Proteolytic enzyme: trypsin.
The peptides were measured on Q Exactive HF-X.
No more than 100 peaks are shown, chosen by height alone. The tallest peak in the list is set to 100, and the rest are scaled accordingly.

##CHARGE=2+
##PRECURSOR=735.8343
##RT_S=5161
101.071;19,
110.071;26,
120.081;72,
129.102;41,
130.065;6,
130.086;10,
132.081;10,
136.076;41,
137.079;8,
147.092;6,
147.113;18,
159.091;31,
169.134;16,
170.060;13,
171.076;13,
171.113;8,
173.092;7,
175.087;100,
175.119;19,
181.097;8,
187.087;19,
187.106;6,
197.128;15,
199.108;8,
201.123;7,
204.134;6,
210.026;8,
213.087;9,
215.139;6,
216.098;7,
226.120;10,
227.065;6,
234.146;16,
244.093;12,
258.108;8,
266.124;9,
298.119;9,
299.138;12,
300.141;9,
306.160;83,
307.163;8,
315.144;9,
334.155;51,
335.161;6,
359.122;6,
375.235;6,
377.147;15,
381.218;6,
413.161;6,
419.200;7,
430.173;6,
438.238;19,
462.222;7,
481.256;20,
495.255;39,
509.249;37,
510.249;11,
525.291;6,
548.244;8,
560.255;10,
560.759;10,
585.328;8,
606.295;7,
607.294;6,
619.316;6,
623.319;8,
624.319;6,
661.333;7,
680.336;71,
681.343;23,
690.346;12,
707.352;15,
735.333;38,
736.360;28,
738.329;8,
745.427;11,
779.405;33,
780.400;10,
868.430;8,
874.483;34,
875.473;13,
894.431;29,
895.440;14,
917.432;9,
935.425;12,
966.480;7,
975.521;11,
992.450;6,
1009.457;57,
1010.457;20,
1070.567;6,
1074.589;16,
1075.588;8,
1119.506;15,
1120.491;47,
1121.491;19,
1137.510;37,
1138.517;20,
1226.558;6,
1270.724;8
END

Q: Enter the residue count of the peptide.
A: A total of 13 residues.

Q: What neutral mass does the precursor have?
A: 1469.654 Da; that is (m/z − 1.00728) times 2.

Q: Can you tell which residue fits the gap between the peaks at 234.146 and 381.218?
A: Subtraction gives 147.072, which matches the residue mass of phenylalanine (F) (147.068).

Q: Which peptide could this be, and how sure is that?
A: FWQDDVGQGGFSK (confident, 99%)

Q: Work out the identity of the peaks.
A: immonium Q (101.071), immonium F (120.081), y(1)-H2O (129.102), y(1)-NH3 (130.086), y(1) (147.113), immonium W (159.091), internal-QD-CO (216.098), y(2) (234.146), internal-QD (244.093), a(2) (306.160), a(2) isotope (307.163), internal-WQ (315.144), b(2) (334.155), b(2) isotope (335.161), internal-QDD (359.122), y(3) (381.218), internal-WQD (430.173), y(4) (438.238), y(5) (495.255), y(11)-H2O++ (560.255), y(11)-H2O++ isotope (560.759), y(6)-NH3 (606.295), y(6) (623.319), y(6) isotope (624.319), y(7) (680.336), y(7) isotope (681.343), y(8) (779.405), y(9) (894.431), y(9) isotope (895.440), y(10) (1009.457), y(10) isotope (1010.457), y(11)-H2O (1119.506), y(11)-NH3 (1120.491), y(11)-NH3 isotope (1121.491), y(11) (1137.510), y(11) isotope (1138.517)